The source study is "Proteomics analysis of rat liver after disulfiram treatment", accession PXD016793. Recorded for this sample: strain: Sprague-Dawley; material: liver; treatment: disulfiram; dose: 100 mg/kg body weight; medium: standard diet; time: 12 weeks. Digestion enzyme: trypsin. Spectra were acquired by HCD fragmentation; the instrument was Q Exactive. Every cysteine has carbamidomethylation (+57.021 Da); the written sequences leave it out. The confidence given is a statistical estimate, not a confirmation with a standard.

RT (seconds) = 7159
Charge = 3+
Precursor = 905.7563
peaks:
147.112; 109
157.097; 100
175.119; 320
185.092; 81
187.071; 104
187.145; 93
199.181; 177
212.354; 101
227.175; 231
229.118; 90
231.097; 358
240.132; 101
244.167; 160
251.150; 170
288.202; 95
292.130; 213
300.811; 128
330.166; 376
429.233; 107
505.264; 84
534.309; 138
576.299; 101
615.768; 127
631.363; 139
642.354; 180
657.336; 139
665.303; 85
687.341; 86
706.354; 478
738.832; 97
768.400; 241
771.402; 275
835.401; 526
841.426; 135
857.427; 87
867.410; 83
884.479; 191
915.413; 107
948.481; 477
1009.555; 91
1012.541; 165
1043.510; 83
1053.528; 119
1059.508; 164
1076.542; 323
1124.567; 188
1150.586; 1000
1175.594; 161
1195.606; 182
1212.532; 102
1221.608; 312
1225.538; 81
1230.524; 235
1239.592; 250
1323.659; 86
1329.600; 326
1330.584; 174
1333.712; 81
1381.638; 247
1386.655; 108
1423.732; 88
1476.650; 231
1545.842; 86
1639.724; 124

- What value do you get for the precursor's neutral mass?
  2714.247 Da, which is the difference m/z − 1.00728 multiplied by 3.

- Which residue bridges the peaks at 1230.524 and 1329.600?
  The residue mass of valine (V) is 99.068, which matches the gap of 99.076.

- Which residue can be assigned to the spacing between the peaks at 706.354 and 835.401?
  Gap: 129.047 | Match: glutamate (E) | Residue mass: 129.043

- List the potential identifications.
  KDYHIEEGEEVFYQLEGDM(+15.99)VLR
Estimated confidence: high

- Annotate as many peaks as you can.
  y1: 175.119
y2: 288.202
y4: 534.309
y6: 706.354
y7: 835.401
y8: 948.481
y9: 1076.542
y10: 1239.592
y11: 1386.655
b5: 657.336
b7: 915.413
b10: 1230.524
b10^2+: 615.768
b11: 1329.600
b11^2+: 665.303
b12: 1476.650
b12^2+: 738.832
b13: 1639.724
y6-64: 642.354
y7-64: 771.402
y8-64: 884.479
y9-64: 1012.541
y9-17: 1059.508
y10-18: 1221.608
b10-18: 1212.532
internal EG: 187.071
internal EV: 229.118
internal HI: 251.150
internal YQ: 292.130

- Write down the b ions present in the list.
  b5, b7, b10, b11, b12 and b13.